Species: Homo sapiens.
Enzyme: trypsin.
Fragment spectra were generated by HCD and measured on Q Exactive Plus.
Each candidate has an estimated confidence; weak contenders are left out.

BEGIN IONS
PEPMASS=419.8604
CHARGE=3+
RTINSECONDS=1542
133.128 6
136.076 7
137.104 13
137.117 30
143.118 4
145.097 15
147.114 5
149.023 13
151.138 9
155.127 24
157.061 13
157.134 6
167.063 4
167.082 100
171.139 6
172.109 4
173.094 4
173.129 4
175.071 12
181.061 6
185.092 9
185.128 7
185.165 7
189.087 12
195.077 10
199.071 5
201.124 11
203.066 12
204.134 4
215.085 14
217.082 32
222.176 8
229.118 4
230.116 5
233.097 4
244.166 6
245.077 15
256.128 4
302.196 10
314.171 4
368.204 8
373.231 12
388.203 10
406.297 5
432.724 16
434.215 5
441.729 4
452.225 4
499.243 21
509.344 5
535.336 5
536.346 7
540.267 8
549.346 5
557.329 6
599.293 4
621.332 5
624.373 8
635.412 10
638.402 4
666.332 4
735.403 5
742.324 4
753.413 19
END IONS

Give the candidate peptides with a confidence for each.
EMDEEDK(+8)AFK(+8) (confidence 0.99)

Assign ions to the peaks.
137.117 [y1-H2O], 155.127 [y1], 499.243 [y8++], 753.413 [y6], 432.724 [y7-H2O++], 373.231 [y3], 302.196 [y2], 368.204 [y6-H2O++], 624.373 [y5], 509.344 [y4], 735.403 [y6-H2O], 233.097 [a2], 441.729 [y7++], 452.225 [EDK(+8)A internal]

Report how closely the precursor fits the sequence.
Taking 419.8595 as the calculated m/z, the error equals +2.2 ppm.

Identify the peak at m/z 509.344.
The peak at m/z 509.344 is the ion y4, which here means the last 4 residues (KAFK), charge 1+.

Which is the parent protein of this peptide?
Translation machinery-associated protein 7 (TMA7, Q9Y2S6), residues 21 to 30.

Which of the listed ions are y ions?
y1, y2, y3, y4, y5, y6, y7 and y8.